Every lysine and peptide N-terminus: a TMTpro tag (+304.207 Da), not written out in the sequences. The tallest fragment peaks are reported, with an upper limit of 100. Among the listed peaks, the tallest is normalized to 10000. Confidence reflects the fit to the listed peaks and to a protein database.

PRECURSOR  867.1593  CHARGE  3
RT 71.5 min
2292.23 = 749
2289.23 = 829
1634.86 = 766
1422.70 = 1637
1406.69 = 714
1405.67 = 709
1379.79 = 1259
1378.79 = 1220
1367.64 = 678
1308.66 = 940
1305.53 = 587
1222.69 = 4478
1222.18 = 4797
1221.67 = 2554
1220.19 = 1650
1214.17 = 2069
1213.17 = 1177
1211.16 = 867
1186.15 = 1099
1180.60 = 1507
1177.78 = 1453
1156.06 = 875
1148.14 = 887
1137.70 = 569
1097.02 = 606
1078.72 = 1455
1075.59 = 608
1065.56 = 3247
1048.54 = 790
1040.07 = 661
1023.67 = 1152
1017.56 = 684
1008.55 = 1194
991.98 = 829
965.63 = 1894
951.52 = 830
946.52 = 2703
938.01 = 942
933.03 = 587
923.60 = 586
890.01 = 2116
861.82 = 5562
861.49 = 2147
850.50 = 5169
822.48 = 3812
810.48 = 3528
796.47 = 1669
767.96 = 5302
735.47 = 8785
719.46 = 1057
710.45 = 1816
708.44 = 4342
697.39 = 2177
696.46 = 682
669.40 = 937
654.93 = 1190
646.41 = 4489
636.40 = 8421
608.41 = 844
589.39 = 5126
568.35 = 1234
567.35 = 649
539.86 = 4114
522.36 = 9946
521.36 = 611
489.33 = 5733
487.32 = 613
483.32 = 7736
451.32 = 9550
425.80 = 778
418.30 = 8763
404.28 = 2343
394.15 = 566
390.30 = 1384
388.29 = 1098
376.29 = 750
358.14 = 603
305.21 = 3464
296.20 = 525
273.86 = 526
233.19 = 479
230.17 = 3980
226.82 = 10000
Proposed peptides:
#1 LKDLVNQDGGENWAK (99%)
Modifications: only the fixed ones | Molecular formula: C97[13C]21H190N24[15N]6O34 | Precursor mass error: -1.0 ppm | Observed mass: 2598.456 Da | Residues whose order the peaks leave open: none
Annotated peaks:
ion	m/z
y1	451.32
y2	522.36
y3	708.44
y4	822.48
y5	951.52
y6	1008.55
y7	1065.56
y8	1180.60
y9	1308.66
y10	1422.70
y12	1634.86
b1	418.30
b2²⁺	425.80
b3	965.63
b3²⁺	483.32
b4	1078.72
b4²⁺	539.86
b5	1177.78
b5²⁺	589.39
b6²⁺	646.41
b7²⁺	710.45
b8²⁺	767.96
b9²⁺	796.47
b12²⁺	946.52
y7-NH3	1048.54
y10-NH3	1405.67
b12-NH3²⁺	938.01
a1	390.30
parent-NH3³⁺	861.49
internal NQD	358.14
intact tag	305.21
parent-NH3³⁺ iso1	861.82

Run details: The proteins were cleaved with trypsin. Analysis was carried out on Orbitrap Fusion Lumos.